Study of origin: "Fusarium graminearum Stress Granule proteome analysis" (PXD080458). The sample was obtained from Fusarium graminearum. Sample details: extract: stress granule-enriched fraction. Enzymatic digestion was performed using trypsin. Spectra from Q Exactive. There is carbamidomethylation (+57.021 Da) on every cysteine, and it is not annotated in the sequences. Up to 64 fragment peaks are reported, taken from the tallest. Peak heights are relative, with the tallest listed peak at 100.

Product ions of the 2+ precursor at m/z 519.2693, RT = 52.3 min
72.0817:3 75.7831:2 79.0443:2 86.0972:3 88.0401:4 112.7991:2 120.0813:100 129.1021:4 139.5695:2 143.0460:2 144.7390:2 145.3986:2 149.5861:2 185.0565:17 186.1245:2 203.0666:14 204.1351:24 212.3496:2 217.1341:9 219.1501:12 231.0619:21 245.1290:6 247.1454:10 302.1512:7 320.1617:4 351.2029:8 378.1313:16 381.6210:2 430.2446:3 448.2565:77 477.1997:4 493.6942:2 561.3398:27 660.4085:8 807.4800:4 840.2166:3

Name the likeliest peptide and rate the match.
DDFVIPFGK (confidence 99%)

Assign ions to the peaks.
72.0817 = Imm-V; 86.0972 = Imm-L/I; 88.0401 = a1; 120.0813 = Imm-F; 129.1021 = y1-H2O; 186.1245 = y2-H2O; 203.0666 = a2; 204.1351 = y2; 217.1341 = int PF-CO; 219.1501 = int FV-CO; 231.0619 = b2; 245.1290 = int PF; 247.1454 = int FV; 302.1512 = int PFG; 351.2029 = y3; 378.1313 = b3; 430.2446 = y4-H2O; 448.2565 = y4; 477.1997 = b4; 561.3398 = y5; 660.4085 = y6; 807.4800 = y7

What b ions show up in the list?
b2, b3 and b4.

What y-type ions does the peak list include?
y2, y3, y4, y5, y6 and y7.

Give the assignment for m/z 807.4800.
The signal at m/z 807.4800 is annotated y7: the last 7 residues (FVIPFGK), charge 1+.